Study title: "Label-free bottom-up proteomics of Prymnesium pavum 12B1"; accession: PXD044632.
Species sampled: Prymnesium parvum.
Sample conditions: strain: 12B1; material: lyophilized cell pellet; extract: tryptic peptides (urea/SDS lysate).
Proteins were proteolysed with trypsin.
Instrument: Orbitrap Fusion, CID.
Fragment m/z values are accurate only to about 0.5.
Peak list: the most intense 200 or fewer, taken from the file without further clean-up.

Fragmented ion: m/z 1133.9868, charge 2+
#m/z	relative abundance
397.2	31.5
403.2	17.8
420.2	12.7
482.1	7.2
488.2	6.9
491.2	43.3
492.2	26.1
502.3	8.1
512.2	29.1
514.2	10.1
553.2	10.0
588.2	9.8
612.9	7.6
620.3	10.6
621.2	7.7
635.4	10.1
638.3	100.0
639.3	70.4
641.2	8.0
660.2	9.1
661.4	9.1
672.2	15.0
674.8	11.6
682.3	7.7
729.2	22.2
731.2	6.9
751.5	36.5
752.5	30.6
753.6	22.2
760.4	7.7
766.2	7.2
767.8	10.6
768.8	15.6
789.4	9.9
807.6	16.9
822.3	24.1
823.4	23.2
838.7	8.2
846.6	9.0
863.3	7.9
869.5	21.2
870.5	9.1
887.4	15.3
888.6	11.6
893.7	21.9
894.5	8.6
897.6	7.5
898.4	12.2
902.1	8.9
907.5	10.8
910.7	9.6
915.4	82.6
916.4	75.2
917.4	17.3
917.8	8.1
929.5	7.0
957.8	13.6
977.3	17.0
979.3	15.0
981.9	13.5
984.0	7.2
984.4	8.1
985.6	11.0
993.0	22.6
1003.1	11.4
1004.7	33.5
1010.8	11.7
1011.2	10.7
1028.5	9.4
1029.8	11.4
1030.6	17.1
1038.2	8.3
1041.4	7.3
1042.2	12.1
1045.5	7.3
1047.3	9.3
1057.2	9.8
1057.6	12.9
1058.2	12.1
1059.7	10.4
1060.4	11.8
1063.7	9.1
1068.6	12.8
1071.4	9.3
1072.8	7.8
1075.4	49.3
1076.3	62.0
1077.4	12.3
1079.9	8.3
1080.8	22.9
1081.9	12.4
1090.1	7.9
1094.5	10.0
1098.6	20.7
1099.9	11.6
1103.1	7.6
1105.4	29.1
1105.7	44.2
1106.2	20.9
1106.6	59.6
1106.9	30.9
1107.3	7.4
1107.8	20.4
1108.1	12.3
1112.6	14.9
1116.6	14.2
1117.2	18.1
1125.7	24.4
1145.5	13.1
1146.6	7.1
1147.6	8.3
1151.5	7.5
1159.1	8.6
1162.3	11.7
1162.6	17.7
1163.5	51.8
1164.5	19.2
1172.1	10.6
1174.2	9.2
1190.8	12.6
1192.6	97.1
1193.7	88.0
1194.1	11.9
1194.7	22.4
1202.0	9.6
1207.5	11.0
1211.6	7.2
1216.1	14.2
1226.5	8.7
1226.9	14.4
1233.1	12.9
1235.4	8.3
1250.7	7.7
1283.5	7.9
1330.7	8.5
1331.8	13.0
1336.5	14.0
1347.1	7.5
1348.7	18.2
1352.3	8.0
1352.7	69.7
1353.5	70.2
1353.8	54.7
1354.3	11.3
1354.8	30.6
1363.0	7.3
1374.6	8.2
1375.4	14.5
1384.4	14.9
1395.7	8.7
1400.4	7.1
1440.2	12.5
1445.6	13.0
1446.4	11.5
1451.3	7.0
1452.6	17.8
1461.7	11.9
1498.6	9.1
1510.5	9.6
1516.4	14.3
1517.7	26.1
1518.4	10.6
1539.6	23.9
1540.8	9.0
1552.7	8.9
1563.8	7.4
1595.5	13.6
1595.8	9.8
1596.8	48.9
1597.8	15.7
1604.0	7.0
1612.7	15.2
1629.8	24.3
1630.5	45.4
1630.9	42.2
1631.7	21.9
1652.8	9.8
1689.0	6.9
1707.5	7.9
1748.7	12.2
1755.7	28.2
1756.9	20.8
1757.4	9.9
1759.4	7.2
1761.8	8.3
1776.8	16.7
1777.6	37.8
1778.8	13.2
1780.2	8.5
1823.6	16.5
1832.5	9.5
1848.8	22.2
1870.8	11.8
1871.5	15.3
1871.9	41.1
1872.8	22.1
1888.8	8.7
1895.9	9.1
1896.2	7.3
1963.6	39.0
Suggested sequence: DPALDC[Carbamidomethyl]GWC[Carbamidomethyl]SPDAAIFADGTK (confidence 0.99)
Mods: carbamidomethylation on C6 and carbamidomethylation on C9
Elemental formula: C97H143N25O34S2
Calculated mass: 2265.9671 Da
Error: -3.5 ppm
Matched intensity: 25%
Bond coverage: 12 of 20
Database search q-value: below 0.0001
Annotation:
- 420.2: y4
- 491.2: y5
- 638.3: y6
- 751.5: y7
- 1105.7: y11
- 1192.6: y12
- 1352.7: y13
- 1595.8: y15
- 1755.7: y16
- 1870.8: y17
- 397.2: b4
- 512.2: b5
- 915.4: b8
- 1075.4: b9
- 1374.6: b12
- 1445.6: b13
- 1629.8: b15
- 1776.8: b16
- 403.2: y4-17
- 1498.6: b14-18
- 1193.7: y12 isotope
- 1353.5: y13 isotope
- 1446.4: b13 isotope